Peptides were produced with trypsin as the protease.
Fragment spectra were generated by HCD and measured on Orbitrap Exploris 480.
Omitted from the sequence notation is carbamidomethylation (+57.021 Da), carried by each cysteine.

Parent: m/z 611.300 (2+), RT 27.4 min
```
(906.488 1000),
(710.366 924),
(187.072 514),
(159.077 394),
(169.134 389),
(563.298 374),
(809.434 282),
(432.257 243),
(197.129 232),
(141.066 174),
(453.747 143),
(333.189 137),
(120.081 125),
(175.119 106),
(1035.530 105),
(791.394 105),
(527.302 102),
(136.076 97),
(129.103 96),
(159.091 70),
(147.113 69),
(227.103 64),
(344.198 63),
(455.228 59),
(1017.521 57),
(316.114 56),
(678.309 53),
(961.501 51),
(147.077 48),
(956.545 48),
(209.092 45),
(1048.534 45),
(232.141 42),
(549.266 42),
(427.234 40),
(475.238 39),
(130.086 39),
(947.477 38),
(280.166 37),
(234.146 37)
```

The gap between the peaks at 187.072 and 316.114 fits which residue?
Here the gap is 129.042, a match for glutamate (E) with its residue mass of 129.043.

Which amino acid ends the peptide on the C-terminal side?
R (arginine).

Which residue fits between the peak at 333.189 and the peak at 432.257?
Between the peaks lies a gap of 99.068, matching valine (V), for which the residue mass is 99.068.

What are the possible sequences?
- GEEPVFMVTGR (0.99)

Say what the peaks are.
120.08 -> immonium F, 159.08 -> a(2), 169.13 -> internal PV-CO, 175.12 -> y(1), 187.07 -> b(2), 197.13 -> internal PV, 209.09 -> internal EP-H2O, 227.10 -> internal EP, 232.14 -> y(2), 316.11 -> b(3), 333.19 -> y(3), 344.20 -> internal PVF, 432.26 -> y(4), 453.75 -> y(8)^2+, 475.24 -> internal PVFM, 563.30 -> y(5), 710.37 -> y(6), 809.43 -> y(7), 906.49 -> y(8), 1017.52 -> y(9)-H2O, 1035.53 -> y(9)
Likely also present: SSSGLLEWESK [z=2] - 147.11 -> y(1), 234.15 -> y(2), 549.27 -> y(4), 678.31 -> y(5), 791.39 -> y(6), 961.50 -> y(8), 1048.53 -> y(9)